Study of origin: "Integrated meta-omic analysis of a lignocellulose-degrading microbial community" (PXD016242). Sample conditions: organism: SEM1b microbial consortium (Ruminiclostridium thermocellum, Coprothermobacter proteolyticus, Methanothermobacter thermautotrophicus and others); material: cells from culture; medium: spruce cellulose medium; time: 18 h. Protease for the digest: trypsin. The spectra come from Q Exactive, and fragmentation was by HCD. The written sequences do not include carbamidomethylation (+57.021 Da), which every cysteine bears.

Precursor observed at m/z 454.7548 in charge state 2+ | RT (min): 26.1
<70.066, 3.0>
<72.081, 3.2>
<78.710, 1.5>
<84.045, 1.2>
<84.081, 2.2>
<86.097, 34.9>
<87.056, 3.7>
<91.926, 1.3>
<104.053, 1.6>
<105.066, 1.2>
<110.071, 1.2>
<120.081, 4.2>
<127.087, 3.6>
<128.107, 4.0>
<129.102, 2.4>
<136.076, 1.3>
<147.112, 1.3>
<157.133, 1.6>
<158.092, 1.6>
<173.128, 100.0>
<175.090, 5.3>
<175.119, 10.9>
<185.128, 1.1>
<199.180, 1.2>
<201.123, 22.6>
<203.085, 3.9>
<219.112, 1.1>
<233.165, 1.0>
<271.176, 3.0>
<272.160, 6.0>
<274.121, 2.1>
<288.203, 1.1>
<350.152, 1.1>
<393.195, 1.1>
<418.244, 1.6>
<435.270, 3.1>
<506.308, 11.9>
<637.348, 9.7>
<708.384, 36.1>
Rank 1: SIAMAFLR (prob. 99%)
Elemental formula: C41H69N11O10S | Error: +0.1 ppm | Explained intensity: 88% | Bond coverage: 6 of 7 | Source protein: Aminomethyltransferase (gcvT, B5Y9D5) | Neutral mass: 907.495 Da | Order taken from the database: S1-I2
Explained peaks: immonium L/I 86.097 | immonium M 104.053 | immonium F 120.081 | int(IA-28) 157.133 | y1-17 158.092 | a2 173.128 | int(AM-28) 175.090 | y1 175.119 | int(IA) 185.128 | b2 201.123 | int(AM) 203.085 | int(AF) 219.112 | y2-17 271.176 | b3 272.160 | int(AMA) 274.121 | y2 288.203 | int(MAF) 350.152 | y3-17 418.244 | y3 435.270 | y4 506.308 | y5 637.348 | y6 708.384